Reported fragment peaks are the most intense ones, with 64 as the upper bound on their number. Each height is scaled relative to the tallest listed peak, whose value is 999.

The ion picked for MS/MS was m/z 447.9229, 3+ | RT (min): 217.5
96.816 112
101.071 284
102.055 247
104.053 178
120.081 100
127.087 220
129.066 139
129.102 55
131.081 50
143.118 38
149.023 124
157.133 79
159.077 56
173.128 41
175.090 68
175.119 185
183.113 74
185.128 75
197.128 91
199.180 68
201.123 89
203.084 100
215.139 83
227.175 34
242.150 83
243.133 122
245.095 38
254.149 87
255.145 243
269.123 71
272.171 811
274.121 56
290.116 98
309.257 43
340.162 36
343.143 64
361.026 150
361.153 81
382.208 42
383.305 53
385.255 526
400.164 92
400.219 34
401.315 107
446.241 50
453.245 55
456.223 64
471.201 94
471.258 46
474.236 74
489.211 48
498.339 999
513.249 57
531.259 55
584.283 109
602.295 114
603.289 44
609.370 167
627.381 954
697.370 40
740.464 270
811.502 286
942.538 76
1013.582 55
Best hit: GALSAMALELLPR (very strong, 99%)
Elemental formula: C59H104N16O17S; Calculated mass: 1340.7486 Da; Precursor mass error: -1.3 ppm; Explained intensity: 78%; Precursor neutral mass: 1340.747 Da; Stretches of unproven order: G1-A2
Ions assigned:
175.12 y1+
272.17 y2+
385.26 y3+
498.34 y4+
627.38 y5+
740.46 y6+
811.50 y7+
942.54 y8+
1013.58 y9+
129.07 b2+
242.15 b3+
400.22 b5+
531.26 b6+
602.30 b7+
255.15 y2-NH3+
609.37 y5-H2O+
382.21 b5-H2O+
513.25 b6-H2O+
584.28 b7-H2O+
697.37 b8-H2O+
101.07 a2+
131.08 SA-CO internal
157.13 AL-CO internal
159.08 SA internal
173.13 LS-CO internal
175.09 AM-CO internal
183.11 LS-H2O internal
185.13 AL internal
199.18 LL-CO internal
201.12 LS internal
203.08 AM internal
215.14 LE-CO internal
227.18 LL internal
243.13 LE internal
274.12 AMA internal
290.12 SAM internal
361.15 SAMA internal
102.06 immonium E
104.05 immonium M

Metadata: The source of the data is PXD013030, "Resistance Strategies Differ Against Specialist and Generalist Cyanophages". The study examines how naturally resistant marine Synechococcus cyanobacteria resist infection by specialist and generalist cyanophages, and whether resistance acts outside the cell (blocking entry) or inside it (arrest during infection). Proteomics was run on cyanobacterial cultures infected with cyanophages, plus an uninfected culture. Experimental condition: organism: Synechococcus; treatment: cyanophage infection. The digestion used trypsin. The instrument was Q Exactive, and the fragmentation method was HCD.